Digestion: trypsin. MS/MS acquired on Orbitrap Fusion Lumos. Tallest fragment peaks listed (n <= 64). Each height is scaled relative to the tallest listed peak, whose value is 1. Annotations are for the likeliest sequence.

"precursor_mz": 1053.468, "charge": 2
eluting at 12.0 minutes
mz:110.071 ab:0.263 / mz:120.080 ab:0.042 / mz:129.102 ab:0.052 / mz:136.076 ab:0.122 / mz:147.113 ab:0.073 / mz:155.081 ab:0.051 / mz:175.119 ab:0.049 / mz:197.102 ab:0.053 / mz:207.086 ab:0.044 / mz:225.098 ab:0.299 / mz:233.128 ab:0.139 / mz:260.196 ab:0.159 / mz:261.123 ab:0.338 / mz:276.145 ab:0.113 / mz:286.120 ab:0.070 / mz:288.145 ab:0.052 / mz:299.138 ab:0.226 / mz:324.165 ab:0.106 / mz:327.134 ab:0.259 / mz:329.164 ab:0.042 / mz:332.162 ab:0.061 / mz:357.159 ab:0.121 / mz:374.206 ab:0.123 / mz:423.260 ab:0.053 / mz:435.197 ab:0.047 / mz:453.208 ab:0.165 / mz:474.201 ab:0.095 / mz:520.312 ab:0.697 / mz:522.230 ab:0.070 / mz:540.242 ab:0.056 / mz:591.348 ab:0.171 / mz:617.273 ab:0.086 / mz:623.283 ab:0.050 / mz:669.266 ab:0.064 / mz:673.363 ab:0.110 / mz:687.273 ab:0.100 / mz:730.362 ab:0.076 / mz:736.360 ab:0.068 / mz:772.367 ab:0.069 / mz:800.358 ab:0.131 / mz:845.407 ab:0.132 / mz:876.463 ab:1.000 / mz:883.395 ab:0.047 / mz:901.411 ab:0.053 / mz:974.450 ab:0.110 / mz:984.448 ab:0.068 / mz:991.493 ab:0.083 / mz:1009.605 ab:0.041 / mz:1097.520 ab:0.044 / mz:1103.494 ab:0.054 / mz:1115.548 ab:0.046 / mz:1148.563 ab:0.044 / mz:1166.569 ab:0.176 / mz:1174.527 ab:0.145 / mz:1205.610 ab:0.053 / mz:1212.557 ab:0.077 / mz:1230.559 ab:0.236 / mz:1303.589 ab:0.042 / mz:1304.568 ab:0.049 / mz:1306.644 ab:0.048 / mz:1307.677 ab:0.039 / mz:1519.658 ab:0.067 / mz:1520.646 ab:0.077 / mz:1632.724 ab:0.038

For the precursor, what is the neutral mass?
Taking the proton mass 1.00728 off the m/z and then multiplying by 2 gives 2104.921 Da.

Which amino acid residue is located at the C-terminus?
Residue: arginine (R).

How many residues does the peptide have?
The peptide has 17 residues.

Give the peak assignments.
120.080  immonium F
136.076  immonium Y
175.119  y1
299.138  a2
327.134  b2
474.201  b3
673.363  y5
845.407  y7
974.450  y8
1103.494  y9
1174.527  y10
1303.589  y11
1519.658  y13
1632.724  y14

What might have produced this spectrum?
YYFLSEEAEEGDELQQR
Reliability: confident, 99%
Likely co-fragmented peptide: HSVESM[Oxidation]ITTLDPGMAPYIK [z=2] - y1 147.113, b2 225.098, y2 260.196, b3 324.165, y3 423.260, b4 453.208, y4 520.312, b5 540.242, y5 591.348, b6 687.273, b7 800.358, y8 876.463, b8 901.411, y9 991.493, b11 1230.559